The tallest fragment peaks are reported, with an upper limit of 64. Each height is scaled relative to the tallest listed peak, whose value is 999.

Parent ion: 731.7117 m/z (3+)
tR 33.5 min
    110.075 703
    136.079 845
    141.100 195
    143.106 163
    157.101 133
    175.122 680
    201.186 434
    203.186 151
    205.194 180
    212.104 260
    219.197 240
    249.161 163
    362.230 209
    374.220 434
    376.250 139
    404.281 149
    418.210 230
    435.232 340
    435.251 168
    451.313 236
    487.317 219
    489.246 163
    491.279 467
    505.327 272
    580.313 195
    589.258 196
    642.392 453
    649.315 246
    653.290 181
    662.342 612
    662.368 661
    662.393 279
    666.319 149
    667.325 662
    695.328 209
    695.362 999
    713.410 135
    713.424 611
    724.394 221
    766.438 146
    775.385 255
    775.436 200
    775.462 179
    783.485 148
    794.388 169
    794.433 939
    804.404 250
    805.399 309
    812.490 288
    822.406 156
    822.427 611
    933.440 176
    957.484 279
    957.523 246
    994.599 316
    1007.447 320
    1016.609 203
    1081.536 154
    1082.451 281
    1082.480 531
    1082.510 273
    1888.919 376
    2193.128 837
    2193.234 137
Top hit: (+304.21)-GEFGVYLVSDGSSRPYR
P(correct): 99%
Modified residues: an iTRAQ 8-plex tag on the N-terminus
Formula: C91[13C]7H149N26[15N]O30
Cleavages seen: 8 of 16
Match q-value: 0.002
Protein match: NADH dehydrogenase [ubiquinone] iron-sulfur protein 2, mitochondrial (NDUFS2, A0ABI7XYQ6)
Taxon: Felis catus
Measured neutral mass: 2192.113 Da
Peak annotations: Imm-Y 136.079; y1 175.122; b1 362.230; y3-NH3 418.210; y3 435.232; b2 491.279; b4 695.362; a5 766.438; b5 794.433; y7-H2O 804.404; y7-NH3 805.399; y7 822.427; b6 957.484; y9-NH3 1007.447

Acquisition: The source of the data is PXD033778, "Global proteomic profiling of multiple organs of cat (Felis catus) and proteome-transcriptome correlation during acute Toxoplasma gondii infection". The sample analysed here came from Felis catus. The sample: time: 7 days post-infection. Digestion was done with trypsin. Mass spectrometer used: TripleTOF 5600.